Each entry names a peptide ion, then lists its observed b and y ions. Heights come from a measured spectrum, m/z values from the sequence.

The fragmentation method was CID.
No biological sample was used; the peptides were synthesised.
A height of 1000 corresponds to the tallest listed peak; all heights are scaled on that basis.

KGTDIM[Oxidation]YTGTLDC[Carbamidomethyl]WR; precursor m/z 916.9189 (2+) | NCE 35
287.171 : 13 [b3]
361.198 : 29 [y2]
402.198 : 104 [b4]
413.194 : 25 [b7^2+]
454.208 : 29 [y7^2+]
492.229 : 4 [b9^2+]
515.282 : 45 [b5]
521.229 : 279 [y3]
542.753 : 55 [b10^2+]
586.264 : 61 [y9^2+]
599.295 : 55 [b11^2+]
636.256 : 129 [y4]
659.781 : 56 [y10^2+]
662.318 : 44 [b6]
716.323 : 60 [y11^2+]
749.340 : 92 [y5]
773.837 : 746 [y12^2+]
824.361 : 74 [y13^2+]
825.381 : 171 [b7]
850.388 : 88 [y6]
852.871 : 384 [y14^2+]
907.409 : 1000 [y7]
926.429 : 28 [b8]
983.450 : 24 [b9]
1008.457 : 179 [y8]
1084.498 : 34 [b10]
1171.520 : 170 [y9]
1197.582 : 48 [b11]
1312.609 : 252 [b12]
1318.555 : 121 [y10]
1431.640 : 138 [y11]
1472.640 : 25 [b13]
1546.667 : 11 [y12]
1658.719 : 55 [b14]
1704.736 : 48 [y14]

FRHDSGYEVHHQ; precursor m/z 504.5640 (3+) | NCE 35
142.571 : 1 [y2^2+]
147.076 : 86 [y1]
211.101 : 18 [y3^2+]
221.121 : 48 [b3^2+]
260.635 : 143 [y4^2+]
278.635 : 226 [b4^2+]
284.135 : 374 [y2]
304.177 : 113 [b2]
322.151 : 376 [b5^2+]
325.156 : 44 [y5^2+]
350.662 : 285 [b6^2+]
406.688 : 231 [y6^2+]
421.194 : 394 [y3]
432.193 : 812 [b7^2+]
435.199 : 120 [y7^2+]
441.236 : 120 [b3]
478.715 : 662 [y8^2+]
496.715 : 670 [b8^2+]
520.263 : 420 [y4]
536.228 : 58 [y9^2+]
546.249 : 279 [b9^2+]
556.263 : 463 [b4]
604.758 : 107 [y10^2+]
614.778 : 733 [b10^2+]
643.295 : 88 [b5]
649.305 : 524 [y5]
682.808 : 1000 [y11^2+]
683.308 : 799 [b11^2+]
700.316 : 329 [b6]
812.369 : 93 [y6]
863.379 : 143 [b7]
869.390 : 136 [y7]
956.422 : 46 [y8]
992.422 : 98 [b8]
1071.449 : 1 [y9]
1091.490 : 89 [b9]
1228.549 : 44 [b10]

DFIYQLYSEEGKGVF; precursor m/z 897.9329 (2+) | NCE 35
263.103 : 6 [b2]
265.155 : 3 [y2]
322.176 : 7 [y3]
376.187 : 26 [b3]
383.193 : 1 [y7^2+]
450.271 : 11 [y4]
507.293 : 24 [y5]
508.240 : 5 [y9^2+]
539.250 : 18 [b4]
636.335 : 16 [y6]
667.309 : 22 [b5]
710.343 : 11 [y12^2+]
737.348 : 60 [b12^2+]
765.859 : 487 [b13^2+]
766.885 : 302 [y13^2+]
780.393 : 69 [b6]
815.393 : 1000 [b14^2+]
840.419 : 4 [y14^2+]
852.410 : 63 [y8]
943.456 : 101 [b7]
1015.473 : 50 [y9]
1030.488 : 29 [b8]
1128.557 : 27 [y10]
1159.531 : 20 [b9]
1256.616 : 18 [y11]
1288.573 : 42 [b10]
1345.595 : 22 [b11]
1419.679 : 19 [y12]
1473.690 : 62 [b12]
1530.711 : 146 [b13]
1532.763 : 7 [y13]
1629.780 : 16 [b14]

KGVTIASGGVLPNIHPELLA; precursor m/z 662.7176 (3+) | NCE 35
186.124 : 1 [b2]
203.139 : 13 [y2]
250.166 : 1 [b5^2+]
285.192 : 3 [b3]
316.223 : 5 [y3]
329.200 : 2 [b7^2+]
340.192 : 5 [y6^2+]
386.222 : 7 [b9^2+]
386.240 : 7 [b4]
435.756 : 57 [b10^2+]
445.266 : 4 [y4]
453.756 : 6 [y8^2+]
492.298 : 158 [b11^2+]
499.324 : 13 [b5]
502.282 : 157 [y9^2+]
540.824 : 12 [b12^2+]
542.318 : 33 [y5]
558.824 : 66 [y10^2+]
570.361 : 22 [b6]
597.846 : 32 [b13^2+]
608.358 : 12 [y11^2+]
636.869 : 18 [y12^2+]
654.388 : 25 [b14^2+]
657.393 : 1 [b7]
665.380 : 1 [y13^2+]
679.377 : 17 [y6]
708.896 : 2 [y14^2+]
714.414 : 8 [b8]
722.917 : 45 [b15^2+]
744.414 : 6 [y15^2+]
771.436 : 42 [b9]
771.444 : 42 [b16^2+]
792.461 : 12 [y7]
835.965 : 73 [b17^2+]
851.480 : 6 [y17^2+]
870.504 : 205 [b10]
892.507 : 1000 [b18^2+]
901.015 : 17 [y18^2+]
906.504 : 13 [y8]
929.525 : 19 [y19^2+]
949.049 : 365 [b19^2+]
983.588 : 137 [b11]
1003.557 : 271 [y9]
1080.641 : 2 [b12]
1116.641 : 16 [y10]
1194.684 : 2 [b13]
1215.710 : 1 [y11]
1272.731 : 1 [y12]
1329.753 : 1 [y13]
1444.827 : 1 [b15]
1600.906 : 1 [y16]

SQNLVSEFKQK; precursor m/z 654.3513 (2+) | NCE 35
216.098 : 203 [b2]
275.171 : 64 [y2]
330.141 : 168 [b3]
340.192 : 7 [y5^2+]
403.266 : 56 [y3]
433.243 : 11 [y7^2+]
443.225 : 248 [b4]
517.269 : 6 [b9^2+]
542.293 : 127 [b5]
546.806 : 362 [y9^2+]
550.335 : 208 [y4]
610.835 : 47 [y10^2+]
629.325 : 44 [b6]
679.377 : 103 [y5]
758.368 : 48 [b7]
766.409 : 1000 [y6]
865.478 : 837 [y7]
905.436 : 60 [b8]
978.562 : 199 [y8]
1033.531 : 43 [b9]
1092.605 : 367 [y9]
1161.590 : 163 [b10]

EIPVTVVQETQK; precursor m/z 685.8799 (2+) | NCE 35
243.134 : 16 [b2]
275.171 : 7 [y2]
340.187 : 3 [b3]
366.698 : 1 [y6^2+]
376.219 : 20 [y3]
416.232 : 1 [y7^2+]
439.255 : 7 [b4]
466.756 : 2 [y8^2+]
505.262 : 38 [y4]
516.290 : 1 [y9^2+]
540.303 : 10 [b5]
564.817 : 1000 [y10^2+]
621.359 : 51 [y11^2+]
633.320 : 67 [y5]
639.371 : 30 [b6]
732.389 : 165 [y6]
738.440 : 19 [b7]
831.457 : 42 [y7]
866.498 : 16 [b8]
932.505 : 87 [y8]
995.541 : 12 [b9]
1031.573 : 5 [y9]
1096.589 : 7 [b10]
1128.626 : 120 [y10]
1224.647 : 10 [b11]

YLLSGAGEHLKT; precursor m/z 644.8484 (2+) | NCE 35
248.160 : 40 [y2]
277.155 : 2 [b2]
361.245 : 73 [y3]
378.206 : 6 [y7^2+]
390.239 : 5 [b3]
450.233 : 25 [y9^2+]
464.730 : 48 [b9^2+]
477.271 : 9 [b4]
498.303 : 39 [y4]
506.775 : 10 [y10^2+]
521.272 : 203 [b10^2+]
534.292 : 70 [b5]
563.317 : 39 [y11^2+]
585.319 : 1000 [b11^2+]
605.329 : 68 [b6]
627.346 : 579 [y5]
662.351 : 23 [b7]
684.367 : 7 [y6]
755.405 : 13 [y7]
791.393 : 5 [b8]
812.426 : 4 [y8]
899.458 : 7 [y9]
928.452 : 267 [b9]
1012.542 : 5 [y10]
1041.536 : 117 [b10]
1125.626 : 9 [y11]
1169.631 : 32 [b11]

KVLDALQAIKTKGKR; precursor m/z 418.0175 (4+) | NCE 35
152.111 : 1 [y2^2+]
163.448 : 1 [y4^3+]
171.131 : 3 [b3^2+]
175.119 : 70 [y1]
180.621 : 20 [y3^2+]
197.131 : 6 [y5^3+]
228.171 : 8 [b2]
239.829 : 5 [y6^3+]
264.163 : 7 [b5^2+]
277.524 : 26 [y7^3+]
295.193 : 28 [y5^2+]
301.203 : 88 [y8^3+]
303.214 : 11 [y2]
320.705 : 49 [b6^2+]
341.255 : 21 [b3]
343.889 : 98 [y9^3+]
359.240 : 97 [y6^2+]
360.235 : 68 [y3]
381.584 : 86 [y10^3+]
384.734 : 50 [b7^2+]
394.580 : 32 [b11^3+]
405.263 : 155 [y11^3+]
437.278 : 11 [b12^3+]
443.605 : 55 [y12^3+]
451.301 : 949 [y8^2+]
456.282 : 38 [b4]
456.285 : 38 [b13^3+]
476.795 : 8 [b9^2+]
481.300 : 517 [y13^3+]
498.984 : 62 [b14^3+]
514.323 : 532 [y14^3+]
515.330 : 1000 [y9^2+]
527.319 : 374 [b5]
540.842 : 14 [b10^2+]
571.872 : 51 [y10^2+]
589.378 : 74 [y5]
591.366 : 18 [b11^2+]
607.391 : 50 [y11^2+]
640.403 : 124 [b6]
655.414 : 20 [b12^2+]
664.904 : 136 [y12^2+]
683.924 : 8 [b13^2+]
717.473 : 12 [y6]
721.446 : 36 [y13^2+]
768.461 : 16 [b7]
830.557 : 2 [y7]
839.499 : 10 [b8]
952.583 : 1 [b9]

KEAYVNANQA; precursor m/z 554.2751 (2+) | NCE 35
218.114 : 45 [y2]
258.145 : 17 [b2]
296.160 : 1 [b5^2+]
329.182 : 57 [b3]
332.156 : 75 [y3]
353.182 : 8 [b6^2+]
388.701 : 17 [b7^2+]
403.194 : 49 [y4]
445.722 : 124 [b8^2+]
492.245 : 258 [b4]
509.751 : 1000 [b9^2+]
517.237 : 309 [y5]
591.314 : 509 [b5]
616.305 : 111 [y6]
705.357 : 110 [b6]
776.394 : 160 [b7]
779.368 : 60 [y7]
850.405 : 18 [y8]
890.437 : 140 [b8]
979.448 : 2 [y9]
1018.495 : 4 [b9]

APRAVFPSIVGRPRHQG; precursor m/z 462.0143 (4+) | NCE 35
163.103 : 3 [b3^2+]
166.424 : 4 [y4^3+]
169.097 : 13 [b2]
171.082 : 18 [y3^2+]
198.621 : 9 [b4^2+]
198.775 : 9 [y5^3+]
204.098 : 10 [y2]
248.156 : 27 [b5^2+]
249.133 : 8 [y4^2+]
250.809 : 6 [y6^3+]
297.659 : 16 [y5^2+]
321.690 : 287 [b6^2+]
325.198 : 12 [b3]
340.533 : 50 [y9^3+]
341.157 : 50 [y3]
370.216 : 93 [b7^2+]
375.710 : 14 [y6^2+]
396.235 : 247 [b4]
401.895 : 1000 [y11^3+]
404.220 : 126 [y7^2+]
413.732 : 63 [b8^2+]
417.916 : 36 [b12^3+]
450.266 : 142 [b13^3+]
450.918 : 199 [y12^3+]
453.754 : 240 [y8^2+]
470.274 : 16 [b9^2+]
495.304 : 162 [b5]
497.258 : 17 [y4]
502.300 : 12 [b14^3+]
507.620 : 10 [y14^3+]
510.297 : 157 [y9^2+]
548.319 : 24 [b11^2+]
553.812 : 321 [y10^2+]
559.653 : 50 [y15^3+]
590.673 : 79 [b16^3+]
594.311 : 371 [y5]
602.339 : 531 [y11^2+]
626.370 : 78 [b12^2+]
642.372 : 401 [b6]
675.873 : 29 [y12^2+]
725.407 : 5 [y13^2+]
739.425 : 2 [b7]
750.412 : 16 [y6]
807.433 : 4 [y7]
821.476 : 1 [b15^2+]
826.457 : 14 [b8]
885.505 : 1 [b16^2+]
939.541 : 4 [b9]

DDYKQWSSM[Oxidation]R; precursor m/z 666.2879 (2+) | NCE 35
231.061 : 7 [b2]
322.154 : 12 [y2]
394.124 : 50 [b3]
405.682 : 4 [y6^2+]
409.186 : 60 [y3]
462.198 : 1 [b7^2+]
469.729 : 138 [y7^2+]
496.218 : 229 [y4]
522.219 : 44 [b4]
551.261 : 1000 [y8^2+]
579.232 : 5 [b9^2+]
608.774 : 346 [y9^2+]
650.278 : 171 [b5]
682.298 : 427 [y5]
810.356 : 658 [y6]
836.357 : 87 [b6]
923.389 : 26 [b7]
938.451 : 63 [y7]
1010.421 : 6 [b8]
1101.515 : 3 [y8]
1157.457 : 11 [b9]
1216.542 : 1 [y9]

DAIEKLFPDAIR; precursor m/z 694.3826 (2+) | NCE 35
187.071 : 2 [b2]
288.203 : 9 [y2]
300.155 : 95 [b3]
359.240 : 260 [y3]
409.226 : 1 [b7^2+]
416.240 : 1 [y7^2+]
429.198 : 136 [b4]
474.267 : 32 [y4]
480.287 : 152 [y8^2+]
515.266 : 3 [b9^2+]
544.809 : 124 [y9^2+]
550.785 : 4 [b10^2+]
557.293 : 68 [b5]
571.320 : 653 [y5]
601.351 : 154 [y10^2+]
607.327 : 6 [b11^2+]
636.869 : 428 [y11^2+]
670.377 : 435 [b6]
718.388 : 1000 [y6]
817.445 : 301 [b7]
831.472 : 938 [y7]
914.498 : 19 [b8]
959.567 : 298 [y8]
1029.525 : 158 [b9]
1088.610 : 167 [y9]
1100.562 : 13 [b10]
1201.694 : 6 [y10]
1213.646 : 35 [b11]

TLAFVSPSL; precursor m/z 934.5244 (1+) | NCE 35
286.176 : 26 [b3]
316.187 : 258 [y3]
403.219 : 666 [y4]
433.245 : 87 [b4]
502.287 : 530 [y5]
532.313 : 276 [b5]
619.345 : 1000 [b6]
649.356 : 240 [y6]
716.398 : 84 [b7]
720.393 : 259 [y7]
803.430 : 200 [b8]
833.477 : 3 [y8]

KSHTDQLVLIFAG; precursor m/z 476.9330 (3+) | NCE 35
147.076 : 59 [y2]
177.100 : 2 [b3^2+]
216.134 : 5 [b2]
285.138 : 6 [b5^2+]
294.145 : 59 [y3]
349.167 : 13 [b6^2+]
353.193 : 4 [b3]
407.229 : 15 [y4]
455.243 : 34 [b8^2+]
511.785 : 40 [b9^2+]
520.313 : 10 [y5]
568.327 : 336 [b10^2+]
569.268 : 234 [b5]
607.332 : 3 [y11^2+]
619.381 : 9 [y6]
641.861 : 1000 [b11^2+]
677.380 : 213 [b12^2+]
697.326 : 3 [b6]
732.465 : 2 [y7]
810.410 : 1 [b7]
909.479 : 1 [b8]
1022.563 : 2 [b9]
1135.647 : 2 [b10]